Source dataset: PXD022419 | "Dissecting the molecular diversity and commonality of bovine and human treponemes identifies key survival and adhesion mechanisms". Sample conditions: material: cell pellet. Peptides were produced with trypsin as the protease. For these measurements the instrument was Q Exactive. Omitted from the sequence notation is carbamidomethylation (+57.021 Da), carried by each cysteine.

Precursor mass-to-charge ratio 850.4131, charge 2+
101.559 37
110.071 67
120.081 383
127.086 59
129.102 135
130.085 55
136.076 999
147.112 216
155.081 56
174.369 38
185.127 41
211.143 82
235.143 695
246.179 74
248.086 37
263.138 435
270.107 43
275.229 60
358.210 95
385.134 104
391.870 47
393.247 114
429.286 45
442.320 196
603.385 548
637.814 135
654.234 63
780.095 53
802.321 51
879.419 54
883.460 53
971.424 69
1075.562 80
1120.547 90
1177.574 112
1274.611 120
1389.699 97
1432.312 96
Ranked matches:
* VYYPGN(+0.98)DGTEPIFVK, 0.90
Modifications: deamidation on N6 | Intensity explained: 79% | Backbone bonds with an ion: 8 of 14 | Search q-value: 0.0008
Ions assigned: 147.112: y1; 246.179: y2; 393.247: y3; 603.385: y5; 1120.547: y10; 1177.574: y11; 1274.611: y12; 637.814: y12 2+; 263.138: b2; 129.102: y1-H2O; 130.085: y1-NH3; 235.143: a2; 127.086: internal PG-CO; 155.081: internal PG; 211.143: internal PI; 270.107: internal PGN(+0.98); 358.210: internal PIF; 385.134: internal PGN(+0.98)D; 120.081: imm(F); 136.076: imm(Y)